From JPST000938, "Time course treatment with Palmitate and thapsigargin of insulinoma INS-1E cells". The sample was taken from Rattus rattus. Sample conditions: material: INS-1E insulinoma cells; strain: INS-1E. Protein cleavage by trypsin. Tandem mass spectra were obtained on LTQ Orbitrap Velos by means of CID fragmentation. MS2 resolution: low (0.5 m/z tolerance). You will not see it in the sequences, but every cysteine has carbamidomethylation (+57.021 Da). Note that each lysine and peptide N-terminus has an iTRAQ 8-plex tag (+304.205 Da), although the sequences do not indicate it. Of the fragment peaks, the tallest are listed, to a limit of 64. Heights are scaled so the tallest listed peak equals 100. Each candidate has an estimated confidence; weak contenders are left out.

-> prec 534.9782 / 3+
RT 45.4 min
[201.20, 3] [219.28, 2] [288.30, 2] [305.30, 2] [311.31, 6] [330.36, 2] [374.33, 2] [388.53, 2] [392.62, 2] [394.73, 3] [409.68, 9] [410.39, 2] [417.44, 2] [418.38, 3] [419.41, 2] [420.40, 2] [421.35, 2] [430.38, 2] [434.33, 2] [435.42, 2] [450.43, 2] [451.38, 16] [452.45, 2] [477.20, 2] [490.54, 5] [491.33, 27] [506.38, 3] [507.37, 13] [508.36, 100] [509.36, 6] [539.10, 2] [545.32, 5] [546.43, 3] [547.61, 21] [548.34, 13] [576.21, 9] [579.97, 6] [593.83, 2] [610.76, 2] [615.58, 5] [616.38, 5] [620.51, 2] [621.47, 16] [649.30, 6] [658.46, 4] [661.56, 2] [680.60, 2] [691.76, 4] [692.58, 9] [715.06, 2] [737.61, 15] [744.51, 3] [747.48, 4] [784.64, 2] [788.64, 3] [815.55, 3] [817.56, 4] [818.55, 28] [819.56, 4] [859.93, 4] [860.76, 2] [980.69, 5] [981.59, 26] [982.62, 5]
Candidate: LQLEAQAQELR
Estimated confidence: 90%
Also possible: EIAEAYLGK via the M+1 peak 5%
More than one peptide fits the precursor and some of the fragments.
Share of listed intensity explained: 7%; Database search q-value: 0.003; From protein: Small ribosomal subunit protein mS26 (Mrps26, Q9EPJ3); Residues: 124-134; Observed mass: 1601.913 Da
Assigned peaks for the first candidate: 288.30 (y2), 417.44 (y3), 545.32 (y4), 616.38 (y5), 744.51 (y6), 815.55 (y7), 418.38 (b1), 788.64 (b4), 658.46 (b9++), 715.06 (b10++)